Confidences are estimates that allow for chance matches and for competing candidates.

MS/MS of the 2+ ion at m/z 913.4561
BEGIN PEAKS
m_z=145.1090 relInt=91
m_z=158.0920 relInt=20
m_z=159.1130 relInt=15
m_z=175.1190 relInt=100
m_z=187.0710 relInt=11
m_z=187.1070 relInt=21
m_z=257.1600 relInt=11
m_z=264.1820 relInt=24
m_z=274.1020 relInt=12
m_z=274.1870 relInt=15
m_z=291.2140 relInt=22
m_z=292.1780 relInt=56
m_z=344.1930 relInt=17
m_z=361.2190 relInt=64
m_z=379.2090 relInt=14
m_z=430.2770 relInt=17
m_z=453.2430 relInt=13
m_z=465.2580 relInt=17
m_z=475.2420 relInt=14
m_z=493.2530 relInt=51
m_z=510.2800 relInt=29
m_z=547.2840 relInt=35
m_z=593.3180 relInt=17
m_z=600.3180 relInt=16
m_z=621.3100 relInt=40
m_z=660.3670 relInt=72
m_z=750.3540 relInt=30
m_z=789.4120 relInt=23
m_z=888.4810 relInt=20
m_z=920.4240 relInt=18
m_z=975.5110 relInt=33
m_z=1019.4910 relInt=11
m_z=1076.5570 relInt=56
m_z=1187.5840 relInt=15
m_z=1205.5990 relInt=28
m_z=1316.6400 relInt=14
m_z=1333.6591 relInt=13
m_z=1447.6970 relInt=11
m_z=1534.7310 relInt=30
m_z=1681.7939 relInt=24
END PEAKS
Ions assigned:
* 175.1190 = y1
* 274.1870 = y2
* 361.2190 = y3
* 547.2840 = y5
* 660.3670 = y6
* 789.4120 = y7
* 888.4810 = y8
* 975.5110 = y9
* 1076.5570 = y10
* 1205.5990 = y11
* 1333.6591 = y12
* 1447.6970 = y13
* 1534.7310 = y14
* 292.1780 = b1
* 379.2090 = b2
* 493.2530 = b3
* 621.3100 = b4
* 750.3540 = b5
* 158.0920 = y1-NH3
* 257.1600 = y2-NH3
* 344.1930 = y3-NH3
* 1187.5840 = y11-H2O
* 1316.6400 = y12-NH3
* 475.2420 = b3-H2O
* 920.4240 = b7-H2O
* 1019.4910 = b8-H2O
* 264.1820 = a1
* 465.2580 = a3
* 593.3180 = a4
* 159.1130 = internal-SV-CO
* 187.0710 = internal-GE
* 187.1070 = internal-SV
* 274.1020 = internal-GES
* 145.1090 = whole tag
Match: [iTRAQ4plex]-FSNQETSVEIGESVR, 99%
Calculated monoisotopic mass: 1824.8976 Da; Precursor error: +0.0 ppm; Backbone bonds with an ion: 13 of 14; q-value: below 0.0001; Source protein: Ribose-phosphate pyrophosphokinase 2 (Prps2, Q9CS42); Position in protein: 35-49; Species: Mus musculus; Precursor neutral mass: 1824.898 Da; Residues the ladder does not order: G11-E12

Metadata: Sample organism: Mus musculus. Experimental condition: material: sperm; itraq mix: Cmtm4 knockout and wild type. Digestion of the proteins employed trypsin. Instrument: Q Exactive.